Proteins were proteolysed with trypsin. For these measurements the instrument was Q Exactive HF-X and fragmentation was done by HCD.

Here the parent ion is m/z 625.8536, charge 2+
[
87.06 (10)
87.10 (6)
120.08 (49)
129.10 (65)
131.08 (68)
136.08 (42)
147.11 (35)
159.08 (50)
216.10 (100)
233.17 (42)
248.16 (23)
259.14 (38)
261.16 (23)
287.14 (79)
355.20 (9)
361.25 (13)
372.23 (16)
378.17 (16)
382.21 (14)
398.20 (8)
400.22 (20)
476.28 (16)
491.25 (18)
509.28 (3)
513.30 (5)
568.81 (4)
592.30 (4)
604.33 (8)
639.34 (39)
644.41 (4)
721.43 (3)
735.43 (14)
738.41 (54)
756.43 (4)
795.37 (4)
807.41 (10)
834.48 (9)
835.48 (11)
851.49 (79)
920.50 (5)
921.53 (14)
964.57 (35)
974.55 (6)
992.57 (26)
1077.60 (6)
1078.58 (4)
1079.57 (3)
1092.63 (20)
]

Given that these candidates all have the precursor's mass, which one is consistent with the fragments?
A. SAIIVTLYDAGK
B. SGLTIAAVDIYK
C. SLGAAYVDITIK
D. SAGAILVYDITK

(D)

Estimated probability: 99%
Labelled peaks: b3 = 216.10, b4 = 287.14, y7 = 851.49, a2 = 131.08, y1-H2O = 129.10, y6 = 738.41, b2 = 159.08, immonium Y = 136.08, y5 = 639.34, a4 = 259.14, y1 = 147.11, y8 = 964.57, y2 = 248.16, b5 = 400.22, y10 = 1092.63, int(LVYD) = 491.25, y4 = 476.28, a5 = 372.23, int(VYD) = 378.17, b5-H2O = 382.21, y3 = 361.25, b6 = 513.30